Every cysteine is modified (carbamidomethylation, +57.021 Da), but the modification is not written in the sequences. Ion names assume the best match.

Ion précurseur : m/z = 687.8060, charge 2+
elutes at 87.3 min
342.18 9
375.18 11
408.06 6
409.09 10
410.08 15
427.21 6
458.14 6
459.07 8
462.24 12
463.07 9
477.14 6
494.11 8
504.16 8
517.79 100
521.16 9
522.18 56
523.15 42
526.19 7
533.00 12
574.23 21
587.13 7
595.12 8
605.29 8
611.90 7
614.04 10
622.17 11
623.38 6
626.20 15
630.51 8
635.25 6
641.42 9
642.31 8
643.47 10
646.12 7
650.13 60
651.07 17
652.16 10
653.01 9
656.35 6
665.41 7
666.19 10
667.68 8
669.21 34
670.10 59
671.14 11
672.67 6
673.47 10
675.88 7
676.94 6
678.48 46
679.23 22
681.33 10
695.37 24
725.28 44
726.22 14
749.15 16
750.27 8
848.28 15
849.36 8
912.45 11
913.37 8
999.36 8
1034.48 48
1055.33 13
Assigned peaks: none
Plausible peptides: unidentified
Measured neutral mass: 1373.597 Da

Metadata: The sample material stems from Escherichia coli. The sample: method: C18 nanoLC, Orbitrap Fusion Lumos, positive mode, DDA CID. The peptides result from digestion with trypsin. Peptide fragmentation: CID. Fragments were measured at unit resolution, so match them within 0.5 m/z.